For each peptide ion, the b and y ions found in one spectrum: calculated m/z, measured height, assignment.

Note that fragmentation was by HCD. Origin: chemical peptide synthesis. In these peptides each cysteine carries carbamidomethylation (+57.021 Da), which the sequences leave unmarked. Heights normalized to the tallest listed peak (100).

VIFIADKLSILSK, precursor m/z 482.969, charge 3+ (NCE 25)
147.113=1 [y1]
213.160=16 [b2]
230.660=1 [y4^2+]
234.145=4 [y2]
274.176=1 [y5^2+]
330.718=1 [y6^2+]
347.229=2 [y3]
360.228=2 [b3]
394.239=1 [b7^2+]
394.766=1 [y7^2+]
452.279=1 [y8^2+]
460.313=1 [y4]
473.312=1 [b4]
487.798=13 [y9^2+]
494.297=1 [b9^2+]
544.340=13 [y10^2+]
544.349=13 [b5]
547.345=3 [y5]
617.874=100 [y11^2+]
659.376=1 [b6]
660.429=3 [y6]
674.416=15 [y12^2+]
787.471=1 [b7]
788.524=1 [y7]
900.555=1 [b8]
903.551=2 [y8]
974.588=7 [y9]
987.587=1 [b9]
1087.672=1 [y10]

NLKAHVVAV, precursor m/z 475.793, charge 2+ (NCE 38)
118.086=29 [y1]
189.123=27 [y2]
228.134=10 [b2]
282.666=39 [b5^2+]
332.200=13 [b6^2+]
427.266=10 [b4]
564.325=100 [b5]
663.394=21 [b6]

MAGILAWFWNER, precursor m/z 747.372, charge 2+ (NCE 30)
175.119=11 [y1]
203.085=28 [b2]
260.106=63 [b3]
304.162=3 [y2]
373.190=19 [b4]
418.204=9 [y3]
469.219=2 [y6^2+]
486.274=5 [b5]
557.312=3 [b6]
604.284=23 [y4]
743.391=2 [b7]
751.352=48 [y5]
890.459=1 [b8]
937.432=81 [y6]
1008.469=100 [y7]
1121.553=100 [y8]
1234.637=4 [y9]
1291.658=19 [y10]
1362.695=6 [y11]

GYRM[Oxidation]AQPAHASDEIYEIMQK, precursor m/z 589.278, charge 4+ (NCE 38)
136.075=100 [imm Y]
147.113=25 [y1]
221.092=3 [b2]
275.171=12 [y2]
377.193=4 [b3]
406.205=23 [y6^2+]
406.212=23 [y3]
514.740=15 [b9^2+]
515.237=15 [b14^3+]
519.296=18 [y4]
550.259=12 [b10^2+]
593.775=3 [b11^2+]
648.339=14 [y5]
651.288=23 [b12^2+]
715.810=26 [b13^2+]
723.324=14 [b6]
811.402=18 [y6]
891.414=18 [b8]

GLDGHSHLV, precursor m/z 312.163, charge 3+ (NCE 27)
118.086=21 [y1]
171.113=10 [b2]
231.170=30 [y2]
296.664=28 [y5^2+]
325.174=19 [y6^2+]
368.229=7 [y3]
382.688=100 [y7^2+]
455.261=17 [y4]
592.320=6 [y5]
764.369=5 [y7]

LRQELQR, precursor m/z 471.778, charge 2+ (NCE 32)
175.119=100 [y1]
270.192=25 [b2]
415.236=13 [y6^2+]
416.262=30 [y3]
527.294=44 [b4]
640.378=36 [b5]
673.363=76 [y5]
768.436=55 [b6]